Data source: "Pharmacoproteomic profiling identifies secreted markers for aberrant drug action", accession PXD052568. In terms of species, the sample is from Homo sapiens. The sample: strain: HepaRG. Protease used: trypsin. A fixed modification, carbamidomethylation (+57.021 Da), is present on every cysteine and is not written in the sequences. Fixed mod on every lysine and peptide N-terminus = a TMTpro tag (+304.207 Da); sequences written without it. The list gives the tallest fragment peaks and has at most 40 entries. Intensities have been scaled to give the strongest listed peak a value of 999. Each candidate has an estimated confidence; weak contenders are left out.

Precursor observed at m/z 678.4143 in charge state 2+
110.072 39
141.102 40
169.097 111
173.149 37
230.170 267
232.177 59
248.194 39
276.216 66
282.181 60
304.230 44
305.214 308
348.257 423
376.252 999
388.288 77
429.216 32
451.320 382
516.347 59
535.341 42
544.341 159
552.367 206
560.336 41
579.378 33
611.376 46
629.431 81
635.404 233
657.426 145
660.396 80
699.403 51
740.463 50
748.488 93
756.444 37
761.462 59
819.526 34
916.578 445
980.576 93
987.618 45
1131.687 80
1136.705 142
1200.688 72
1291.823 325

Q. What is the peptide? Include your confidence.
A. APALM(+15.99)TK - 0.99

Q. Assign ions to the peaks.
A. 451.320 y1+ | 552.367 y2+ | 699.403 y3+ | 980.576 y6+ | 376.252 b1+ | 544.341 b3+ | 657.426 b4+ | 535.341 y2-NH3+ | 635.404 y3-CH4SO+ | 748.488 y4-CH4SO+ | 819.526 y5-CH4SO+ | 916.578 y6-CH4SO+ | 740.463 b5-CH4SO+ | 348.257 a1+ | 516.347 a3+ | 629.431 a4+ | 141.102 int. PA-CO | 169.097 int. PA | 282.181 int. PAL | 429.216 int. PALM(+15.99) | 305.214 whole tag

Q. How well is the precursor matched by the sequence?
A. The mass error is +0.1 ppm, as the calculated m/z is 678.4143.

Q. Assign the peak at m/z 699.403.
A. m/z 699.403 is labelled y3+, which refers to the last 3 residues (MTK), charge 1+.

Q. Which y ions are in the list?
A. y1, y2, y3 and y6.

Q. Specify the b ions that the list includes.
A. b1, b3 and b4.